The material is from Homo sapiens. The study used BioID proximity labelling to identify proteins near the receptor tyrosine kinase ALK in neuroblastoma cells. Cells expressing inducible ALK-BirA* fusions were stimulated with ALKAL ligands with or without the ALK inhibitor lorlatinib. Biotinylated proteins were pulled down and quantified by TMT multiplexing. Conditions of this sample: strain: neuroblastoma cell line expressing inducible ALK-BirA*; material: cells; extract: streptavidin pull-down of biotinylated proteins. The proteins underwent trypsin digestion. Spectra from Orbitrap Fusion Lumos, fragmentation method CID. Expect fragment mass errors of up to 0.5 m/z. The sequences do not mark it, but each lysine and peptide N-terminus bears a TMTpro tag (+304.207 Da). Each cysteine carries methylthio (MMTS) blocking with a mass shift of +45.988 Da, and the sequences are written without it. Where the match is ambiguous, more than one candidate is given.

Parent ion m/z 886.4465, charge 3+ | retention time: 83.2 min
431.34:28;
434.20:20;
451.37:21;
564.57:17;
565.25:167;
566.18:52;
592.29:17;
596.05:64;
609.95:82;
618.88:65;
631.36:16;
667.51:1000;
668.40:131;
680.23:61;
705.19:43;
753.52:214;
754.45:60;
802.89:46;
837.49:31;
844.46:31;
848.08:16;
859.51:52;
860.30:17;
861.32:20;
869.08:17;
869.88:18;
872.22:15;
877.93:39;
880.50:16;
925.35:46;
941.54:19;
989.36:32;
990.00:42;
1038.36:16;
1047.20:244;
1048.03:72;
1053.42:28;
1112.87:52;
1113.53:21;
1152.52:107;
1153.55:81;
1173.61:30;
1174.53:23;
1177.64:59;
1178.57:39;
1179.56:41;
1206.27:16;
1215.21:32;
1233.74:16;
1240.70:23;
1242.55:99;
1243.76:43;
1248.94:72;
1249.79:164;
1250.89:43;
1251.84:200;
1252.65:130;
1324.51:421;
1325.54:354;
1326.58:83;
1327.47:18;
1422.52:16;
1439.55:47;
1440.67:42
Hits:
* ESAIRPFIN[Deamidated]GDVIMEDFNER (confident)
Calculated monoisotopic mass: 2656.3128 Da; Bond coverage: 13 of 19; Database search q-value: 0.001; Protein's organism: Homo sapiens; Precursor neutral mass: 2656.318 Da; Order not shown by the fragments: S2-A3, P6-I8, G10-D11, M14-E15, F17-N18
Peak labels:
431.34:28 (b5(2+));
434.20:20 (b1);
451.37:21 (n/a);
564.57:17 (n/a);
565.25:167 (y4);
566.18:52 (y4 isotope);
592.29:17 (b3);
596.05:64 (n/a);
609.95:82 (b8(2+));
618.88:65 (n/a);
631.36:16 (n/a);
667.51:1000 (b9(2+));
668.40:131 (n/a);
680.23:61 (y5);
705.19:43 (b4);
753.52:214 (b11(2+));
754.45:60 (n/a);
802.89:46 (b12(2+));
837.49:31 (n/a);
844.46:31 (b5-NH3);
848.08:16 (n/a);
859.51:52 (b13(2+));
860.30:17 (n/a);
861.32:20 (n/a);
869.08:17 (n/a);
869.88:18 (n/a);
872.22:15 (n/a);
877.93:39 (n/a);
880.50:16 (n/a);
925.35:46 (n/a);
941.54:19 (n/a);
989.36:32 (n/a);
990.00:42 (n/a);
1038.36:16 (n/a);
1047.20:244 (b16(2+));
1048.03:72 (n/a);
1053.42:28 (y8);
1112.87:52 (n/a);
1113.53:21 (n/a);
1152.52:107 (y9);
1153.55:81 (y9 isotope);
1173.61:30 (n/a);
1174.53:23 (n/a);
1177.64:59 (b18(2+));
1178.57:39 (n/a);
1179.56:41 (n/a);
1206.27:16 (n/a);
1215.21:32 (n/a);
1233.74:16 (n/a);
1240.70:23 (n/a);
1242.55:99 (b19(2+));
1243.76:43 (n/a);
1248.94:72 (n/a);
1249.79:164 (n/a);
1250.89:43 (n/a);
1251.84:200 (n/a);
1252.65:130 (n/a);
1324.51:421 (y11);
1325.54:354 (y11 isotope);
1326.58:83 (n/a);
1327.47:18 (n/a);
1422.52:16 (n/a);
1439.55:47 (y12);
1440.67:42 (y12 isotope)